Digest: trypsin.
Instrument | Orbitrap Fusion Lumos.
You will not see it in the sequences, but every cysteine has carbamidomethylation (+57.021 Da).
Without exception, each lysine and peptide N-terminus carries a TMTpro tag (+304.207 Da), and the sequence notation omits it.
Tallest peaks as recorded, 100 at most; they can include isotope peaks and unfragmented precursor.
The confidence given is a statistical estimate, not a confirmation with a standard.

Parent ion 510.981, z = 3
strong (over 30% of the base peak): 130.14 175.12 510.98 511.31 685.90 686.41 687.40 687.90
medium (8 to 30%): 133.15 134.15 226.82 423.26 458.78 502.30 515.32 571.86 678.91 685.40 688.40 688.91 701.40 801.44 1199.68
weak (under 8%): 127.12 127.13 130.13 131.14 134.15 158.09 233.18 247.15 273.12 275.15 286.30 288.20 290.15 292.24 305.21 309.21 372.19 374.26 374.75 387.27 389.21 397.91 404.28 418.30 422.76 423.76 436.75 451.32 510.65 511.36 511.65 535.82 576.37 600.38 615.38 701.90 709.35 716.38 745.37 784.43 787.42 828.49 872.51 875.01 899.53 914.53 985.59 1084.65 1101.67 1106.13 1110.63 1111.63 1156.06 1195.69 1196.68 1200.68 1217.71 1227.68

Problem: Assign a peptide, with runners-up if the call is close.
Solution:
- VGRIDAILVDR | very high

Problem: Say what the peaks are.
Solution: 127.12 is reporter, 127.13 is reporter, 130.13 is reporter, 130.14 is reporter, 131.14 is reporter, 133.15 is reporter, 134.15 is reporter, 134.15 is reporter, 158.09 is y1-NH3, 175.12 is y1, 273.12 is y2-NH3, 290.15 is y2, 305.21 is intact tag, 309.21 is b3(2+), 372.19 is y3-NH3, 389.21 is y3, 404.28 is b1, 423.26 is b5(2+), 423.76 is b5(2+) M+1, 458.78 is b6(2+), 502.30 is y4, 510.98 is p(3+), 511.31 is p(3+) M+1, 511.65 is p(3+) M+2, 515.32 is b7(2+), 535.82 is y9(2+), 571.86 is b8(2+), 600.38 is b3-NH3, 615.38 is y5, 678.91 is b10(2+), 686.41 is y6, 784.43 is y7-NH3, 801.44 is y7, 828.49 is b5-NH3, 899.53 is b6-NH3, 914.53 is y8, 1110.63 is y10-NH3, 1111.63 is y10-NH3 M+1

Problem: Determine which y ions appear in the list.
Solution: y1, y2, y3, y4, y5, y6, y7, y8 and y9.

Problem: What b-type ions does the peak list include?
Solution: b1, b3, b5, b6, b7, b8 and b10.